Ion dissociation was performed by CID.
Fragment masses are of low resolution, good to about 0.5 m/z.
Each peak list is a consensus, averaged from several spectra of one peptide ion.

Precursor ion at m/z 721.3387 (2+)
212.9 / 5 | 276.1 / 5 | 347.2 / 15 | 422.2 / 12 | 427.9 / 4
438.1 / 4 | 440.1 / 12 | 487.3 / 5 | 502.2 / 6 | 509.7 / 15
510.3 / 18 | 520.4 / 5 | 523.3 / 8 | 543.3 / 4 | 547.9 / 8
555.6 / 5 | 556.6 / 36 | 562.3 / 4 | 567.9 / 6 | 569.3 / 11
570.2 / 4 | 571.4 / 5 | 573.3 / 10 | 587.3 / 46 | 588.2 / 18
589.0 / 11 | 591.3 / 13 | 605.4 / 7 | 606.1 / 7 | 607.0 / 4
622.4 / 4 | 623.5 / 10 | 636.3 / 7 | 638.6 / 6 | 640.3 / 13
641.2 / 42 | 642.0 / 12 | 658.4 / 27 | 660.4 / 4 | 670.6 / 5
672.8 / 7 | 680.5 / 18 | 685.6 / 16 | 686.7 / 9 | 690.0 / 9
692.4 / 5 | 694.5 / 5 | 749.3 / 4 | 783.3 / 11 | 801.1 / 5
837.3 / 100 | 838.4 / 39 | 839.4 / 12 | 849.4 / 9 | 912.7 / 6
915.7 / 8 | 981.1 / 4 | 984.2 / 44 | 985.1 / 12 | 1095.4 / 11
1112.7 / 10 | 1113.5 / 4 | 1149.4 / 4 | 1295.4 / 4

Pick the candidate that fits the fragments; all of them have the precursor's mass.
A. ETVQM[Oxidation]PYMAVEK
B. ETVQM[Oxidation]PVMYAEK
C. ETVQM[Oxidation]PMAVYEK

ETVQM[Oxidation]PVMYAEK (B).

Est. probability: 0.99
Fragment annotation: 276.1 (y2); 347.2 (y3); 510.3 (y4); 641.2 (y5); 837.3 (y7); 984.2 (y8); 556.6 (y9++); 1095.4 (b9); 1295.4 (b11); 212.9 (b2-H2O); 440.1 (b4-H2O); 587.3 (b5-H2O); 783.3 (b7-H2O); 1149.4 (b10-NH3); 838.4 (y7 13C); 985.1 (y8 13C)